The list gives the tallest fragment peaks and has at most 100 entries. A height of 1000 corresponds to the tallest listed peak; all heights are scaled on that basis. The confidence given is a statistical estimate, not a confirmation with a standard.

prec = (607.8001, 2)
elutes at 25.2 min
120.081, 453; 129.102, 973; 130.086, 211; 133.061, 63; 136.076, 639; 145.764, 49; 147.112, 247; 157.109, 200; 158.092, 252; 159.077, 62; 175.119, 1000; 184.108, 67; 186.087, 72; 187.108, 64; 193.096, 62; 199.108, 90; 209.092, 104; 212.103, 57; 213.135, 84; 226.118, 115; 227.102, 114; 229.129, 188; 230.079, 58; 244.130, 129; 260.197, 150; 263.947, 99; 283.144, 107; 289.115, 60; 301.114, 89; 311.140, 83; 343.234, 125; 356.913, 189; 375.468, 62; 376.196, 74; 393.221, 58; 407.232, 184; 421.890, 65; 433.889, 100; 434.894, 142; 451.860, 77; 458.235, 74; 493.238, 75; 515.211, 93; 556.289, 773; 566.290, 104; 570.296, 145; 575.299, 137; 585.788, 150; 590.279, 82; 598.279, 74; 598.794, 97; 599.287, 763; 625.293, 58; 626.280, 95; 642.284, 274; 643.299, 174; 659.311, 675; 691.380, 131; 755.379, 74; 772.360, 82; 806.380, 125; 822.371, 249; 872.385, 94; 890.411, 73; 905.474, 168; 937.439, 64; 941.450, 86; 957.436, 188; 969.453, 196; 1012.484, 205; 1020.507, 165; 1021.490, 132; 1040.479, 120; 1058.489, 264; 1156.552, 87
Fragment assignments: 175.119 (y1) | 393.221 (y3) | 556.289 (y4) | 772.360 (y6) | 957.436 (y8) | 1058.489 (y9) | 659.311 (b6) | 822.371 (b7) | 969.453 (b8) | 1040.479 (b9) | 157.109 (y1-H2O) | 158.092 (y1-NH3) | 229.129 (y2-NH3) | 376.196 (y3-NH3) | 642.284 (b6-NH3) | 941.450 (a8) | 1012.484 (a9) | 598.794 (prec-H2O²⁺) | 599.287 (prec-NH3²⁺) | 159.077 (int. TG) | 186.087 (int. GQ) | 283.144 (int. YF-CO) | 311.140 (int. YF) | 120.081 (immonium F) | 136.076 (immonium Y)
Proposed peptide: RTGQTDYFAR [firm]
Modified residues: none
Molecular formula: C52H79N17O17
Calculated mass: 1213.5840 Da
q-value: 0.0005
Source protein: Ribosomal protein L5 (PTSG_07253, F2UEH8)
Protein positions: 50-59
Protein's organism: Salpingoeca rosetta
Precursor neutral mass: 1213.586 Da
Residues the ladder does not order: G3-Q4, T5-D6

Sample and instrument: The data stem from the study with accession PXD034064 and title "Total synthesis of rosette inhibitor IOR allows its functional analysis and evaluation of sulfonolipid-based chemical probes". Enzymatic digestion was performed using trypsin.